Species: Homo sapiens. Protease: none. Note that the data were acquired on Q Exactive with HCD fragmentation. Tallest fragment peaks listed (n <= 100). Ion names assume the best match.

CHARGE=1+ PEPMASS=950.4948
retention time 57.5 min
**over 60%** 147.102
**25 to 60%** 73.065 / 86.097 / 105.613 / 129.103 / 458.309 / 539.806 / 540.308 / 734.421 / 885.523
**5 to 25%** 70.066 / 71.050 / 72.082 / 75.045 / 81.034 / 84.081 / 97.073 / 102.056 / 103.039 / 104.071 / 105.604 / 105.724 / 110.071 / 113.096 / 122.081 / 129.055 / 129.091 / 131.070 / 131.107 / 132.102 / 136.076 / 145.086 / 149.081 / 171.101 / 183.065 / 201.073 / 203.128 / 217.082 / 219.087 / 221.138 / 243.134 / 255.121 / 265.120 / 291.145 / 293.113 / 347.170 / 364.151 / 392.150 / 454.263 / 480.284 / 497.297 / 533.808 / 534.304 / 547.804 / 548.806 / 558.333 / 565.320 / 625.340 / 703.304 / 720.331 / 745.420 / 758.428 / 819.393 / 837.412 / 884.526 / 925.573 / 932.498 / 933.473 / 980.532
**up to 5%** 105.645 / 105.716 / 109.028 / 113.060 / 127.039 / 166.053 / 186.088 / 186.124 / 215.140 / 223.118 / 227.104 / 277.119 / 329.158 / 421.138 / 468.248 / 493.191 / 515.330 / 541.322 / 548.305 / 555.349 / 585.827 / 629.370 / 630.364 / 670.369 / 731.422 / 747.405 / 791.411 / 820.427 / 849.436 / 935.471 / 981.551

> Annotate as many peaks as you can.
m/z 132.102: y1 +I
m/z 458.309: y4 +ARV
m/z 734.421: y6 +FE
m/z 217.082: b2 +SE
m/z 364.151: b3 +F
m/z 493.191: b4 +E
m/z 720.331: b6 +AR
m/z 703.304: b6-NH3
m/z 933.473: precursor-NH3
m/z 72.082: imm. V
m/z 86.097: imm. L/I
m/z 102.056: imm. E

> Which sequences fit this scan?
1) SEFEARVI, confident

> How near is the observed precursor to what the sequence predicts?
The calculated m/z is 950.4942, so the error is +0.7 ppm.

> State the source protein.
Tyrosine-protein kinase BAZ1B (BAZ1B, Q9UIG0), residues 1078 to 1085.

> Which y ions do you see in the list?
y1, y4 and y6.

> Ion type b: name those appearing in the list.
b2, b3, b4 and b6.